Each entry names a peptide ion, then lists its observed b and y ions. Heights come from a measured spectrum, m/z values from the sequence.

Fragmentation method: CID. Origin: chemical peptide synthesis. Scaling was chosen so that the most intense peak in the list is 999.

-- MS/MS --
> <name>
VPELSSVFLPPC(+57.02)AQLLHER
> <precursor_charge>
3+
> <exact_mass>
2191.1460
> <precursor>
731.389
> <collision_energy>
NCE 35
#mass/charge;norm. int.;Annotation
326.171;20;b3
439.255;20;b4
441.220;30;y3
513.761;20;y8++
526.287;20;b5
554.305;60;y4
562.287;30;y9++
610.814;999;y10++
613.319;20;b6
667.389;130;y5
712.388;60;b7
740.890;70;y12++
790.424;90;y13++
795.447;20;y6
833.940;80;y14++
859.456;40;b8
866.484;20;y7
877.456;140;y15++
933.998;40;y16++
945.003;20;b17++
972.540;60;b9
998.520;70;y17++
1009.524;10;b18++
1026.515;10;y8
1047.046;20;y18++
1123.568;50;y9
1220.620;100;y10

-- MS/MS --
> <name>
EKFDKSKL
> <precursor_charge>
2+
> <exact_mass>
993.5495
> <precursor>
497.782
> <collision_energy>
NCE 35
#mass/charge;norm. int.;Annotation
347.229;100;y3
432.235;999;b7++
433.261;400;y7++
475.324;400;y4
520.240;100;b4
590.351;200;y5
737.419;699;y6

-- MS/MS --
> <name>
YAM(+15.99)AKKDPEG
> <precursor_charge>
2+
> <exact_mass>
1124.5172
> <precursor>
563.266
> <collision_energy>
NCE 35
#mass/charge;norm. int.;Annotation
235.108;83;b2
302.135;874;y3
382.143;83;b3
417.162;83;y4
446.216;416;y8++
453.180;83;b4
461.229;42;b8++
481.734;250;y9++
525.750;500;b9++
545.257;791;y5
581.275;42;b5
673.352;125;y6
709.370;166;b6
744.389;250;y7
824.397;999;b7

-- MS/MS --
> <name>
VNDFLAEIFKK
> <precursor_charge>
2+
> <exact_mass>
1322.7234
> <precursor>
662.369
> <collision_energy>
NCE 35
#mass/charge;norm. int.;Annotation
214.119;50;b2
275.208;100;y2
329.146;180;b3
332.705;20;y5++
368.224;20;y6++
422.276;280;y3
424.766;100;y7++
476.214;210;b4
498.300;250;y8++
535.360;340;y4
555.813;749;y9++
589.298;240;b5
612.835;30;y10++
735.440;999;y6
789.378;200;b7
848.524;659;y7
902.462;140;b8
995.592;470;y8
1049.530;110;b9
1110.619;230;y9
1177.625;50;b10

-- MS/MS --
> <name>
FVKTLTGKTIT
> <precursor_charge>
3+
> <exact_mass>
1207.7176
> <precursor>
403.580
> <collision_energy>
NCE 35
#mass/charge;norm. int.;Annotation
120.066;170;y1
247.144;240;b2
260.160;30;y5++
295.189;60;b5++
310.684;360;y6++
345.713;200;b6++
367.226;10;y7++
375.239;20;b3
438.271;10;b8++
462.292;30;y4
476.287;40;b4
481.798;999;y9++
488.795;40;b9++
519.314;460;y5
531.332;220;y10++
545.337;470;b10++
589.371;170;b5
620.361;200;y6
690.419;40;b6
834.493;10;y8
875.535;20;b8

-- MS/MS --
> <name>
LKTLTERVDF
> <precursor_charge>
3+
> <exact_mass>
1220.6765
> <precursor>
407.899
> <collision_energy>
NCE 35
#mass/charge;norm. int.;Annotation
166.086;120;y1
242.186;60;b2
279.186;40;b5++
281.113;50;y2
333.166;20;y5++
343.234;30;b3
380.182;20;y3
383.690;60;y6++
421.758;40;b7++
456.318;20;b4
471.293;120;b8++
490.756;40;y8++
528.806;999;b9++
536.283;50;y4
554.803;120;y9++
557.366;10;b5
665.325;100;y5
766.373;20;y6